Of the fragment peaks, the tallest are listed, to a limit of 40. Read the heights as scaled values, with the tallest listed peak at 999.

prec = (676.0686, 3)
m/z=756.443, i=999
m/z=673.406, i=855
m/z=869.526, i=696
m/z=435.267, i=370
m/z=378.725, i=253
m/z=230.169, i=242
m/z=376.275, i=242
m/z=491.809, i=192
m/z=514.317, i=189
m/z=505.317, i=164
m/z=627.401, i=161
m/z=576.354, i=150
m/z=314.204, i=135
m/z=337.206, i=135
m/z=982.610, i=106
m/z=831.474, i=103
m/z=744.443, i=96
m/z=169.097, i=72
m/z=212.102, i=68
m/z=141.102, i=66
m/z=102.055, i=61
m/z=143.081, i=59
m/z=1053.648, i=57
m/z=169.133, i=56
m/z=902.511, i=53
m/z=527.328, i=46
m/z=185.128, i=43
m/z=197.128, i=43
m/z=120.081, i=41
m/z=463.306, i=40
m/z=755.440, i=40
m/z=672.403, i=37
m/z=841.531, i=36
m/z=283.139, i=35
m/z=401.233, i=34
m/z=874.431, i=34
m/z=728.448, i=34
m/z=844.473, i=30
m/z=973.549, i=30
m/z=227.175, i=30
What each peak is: 376.275 -> y(1) +K(+229.16); 505.317 -> y(2) +E; 576.354 -> y(3) +A; 673.406 -> y(4) +P; 337.206 -> y(4)++; 744.443 -> y(5) +A; 831.474 -> y(6) +S; 902.511 -> y(7) +A; 973.549 -> y(8) +A; 401.233 -> b(2) +(+229.16)-GN; 514.317 -> b(3) +L; 627.401 -> b(4) +L; 756.443 -> b(5) +E; 869.526 -> b(6) +L; 982.610 -> b(7) +L; 1053.648 -> b(8) +A; 728.448 -> a(5); 841.531 -> a(6); 141.102 -> internal-AP-CO; 143.081 -> internal-AA; 169.097 -> internal-AP; 185.128 -> internal-LA; 227.175 -> internal-LL; 102.055 -> imm(E); 230.169 -> tag ion
Peptide call: (+229.16)-GNLLELLAAASAPAEK(+229.16)
How sure: very strong
PTMs: a TMT 6/10/11-plex tag on the N-terminus and a TMT 6/10/11-plex tag on K16 | Calculated mass: 2025.1876 Da | Intensity explained: 77% | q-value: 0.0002 | Protein's organism: Mus musculus | Order not fixed by the main ion series: G1-N2

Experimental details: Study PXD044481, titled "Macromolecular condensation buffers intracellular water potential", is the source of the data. The sample was obtained from Mus musculus. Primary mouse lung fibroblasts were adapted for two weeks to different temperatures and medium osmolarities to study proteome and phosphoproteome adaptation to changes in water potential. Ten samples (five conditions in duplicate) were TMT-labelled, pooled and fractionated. For digestion, trypsin was used. Note that the data were acquired on Q Exactive with HCD fragmentation.